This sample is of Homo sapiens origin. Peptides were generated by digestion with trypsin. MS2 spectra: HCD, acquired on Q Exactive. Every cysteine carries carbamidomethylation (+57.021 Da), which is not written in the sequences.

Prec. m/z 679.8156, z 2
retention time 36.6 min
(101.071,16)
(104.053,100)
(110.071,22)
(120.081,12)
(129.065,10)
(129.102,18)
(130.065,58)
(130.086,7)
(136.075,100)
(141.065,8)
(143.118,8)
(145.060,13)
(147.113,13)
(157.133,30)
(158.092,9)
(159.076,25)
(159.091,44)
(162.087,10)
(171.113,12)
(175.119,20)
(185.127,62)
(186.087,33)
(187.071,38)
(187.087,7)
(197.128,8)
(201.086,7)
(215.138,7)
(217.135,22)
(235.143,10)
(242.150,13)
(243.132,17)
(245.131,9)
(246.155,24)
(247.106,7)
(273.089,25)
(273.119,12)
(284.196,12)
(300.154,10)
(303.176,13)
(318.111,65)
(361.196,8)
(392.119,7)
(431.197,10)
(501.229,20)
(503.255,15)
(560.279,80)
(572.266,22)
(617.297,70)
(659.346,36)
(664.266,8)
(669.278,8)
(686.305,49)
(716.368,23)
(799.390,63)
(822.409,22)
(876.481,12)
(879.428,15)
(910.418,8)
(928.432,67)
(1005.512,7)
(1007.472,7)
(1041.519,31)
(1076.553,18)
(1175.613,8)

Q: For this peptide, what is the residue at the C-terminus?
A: Arginine, R.

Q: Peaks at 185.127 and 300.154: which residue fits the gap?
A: A gap of 115.027 fits aspartate (D), residue mass 115.027.

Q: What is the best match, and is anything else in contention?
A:
* DAMLELNASNDR(+10): 99%

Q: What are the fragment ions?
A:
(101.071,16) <unknown>
(104.053,100) <imm(M)>
(110.071,22) <unknown>
(120.081,12) <unknown>
(129.065,10) <unknown>
(129.102,18) <unknown>
(130.065,58) <unknown>
(130.086,7) <unknown>
(136.075,100) <unknown>
(141.065,8) <unknown>
(143.118,8) <unknown>
(145.060,13) <unknown>
(147.113,13) <unknown>
(157.133,30) <unknown>
(158.092,9) <unknown>
(159.076,25) <a2>
(159.091,44) <unknown>
(162.087,10) <unknown>
(171.113,12) <unknown>
(175.119,20) <unknown>
(185.127,62) <y1>
(186.087,33) <unknown>
(187.071,38) <b2>
(187.087,7) <unknown>
(197.128,8) <unknown>
(201.086,7) <unknown>
(215.138,7) <unknown>
(217.135,22) <unknown>
(235.143,10) <unknown>
(242.150,13) <unknown>
(243.132,17) <unknown>
(245.131,9) <unknown>
(246.155,24) <unknown>
(247.106,7) <unknown>
(273.089,25) <unknown>
(273.119,12) <int NAS>
(284.196,12) <unknown>
(300.154,10) <y2>
(303.176,13) <unknown>
(318.111,65) <b3>
(361.196,8) <unknown>
(392.119,7) <unknown>
(431.197,10) <b4>
(501.229,20) <y4>
(503.255,15) <unknown>
(560.279,80) <unknown>
(572.266,22) <y5>
(617.297,70) <unknown>
(659.346,36) <unknown>
(664.266,8) <unknown>
(669.278,8) <y6-NH3>
(686.305,49) <y6>
(716.368,23) <unknown>
(799.390,63) <y7>
(822.409,22) <unknown>
(876.481,12) <unknown>
(879.428,15) <unknown>
(910.418,8) <y8-H2O>
(928.432,67) <y8>
(1005.512,7) <unknown>
(1007.472,7) <unknown>
(1041.519,31) <y9>
(1076.553,18) <unknown>
(1175.613,8) <unknown>

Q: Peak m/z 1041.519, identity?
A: m/z 1041.519, ion y9, the last 9 residues (LELNASNDR), charge 1+.

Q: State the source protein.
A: Replication factor C subunit 2 (RFC2, P35250), residues 100 to 111.

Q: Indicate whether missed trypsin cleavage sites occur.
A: It has none.

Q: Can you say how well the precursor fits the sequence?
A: Calculated m/z 679.8159 implies an error of -0.4 ppm.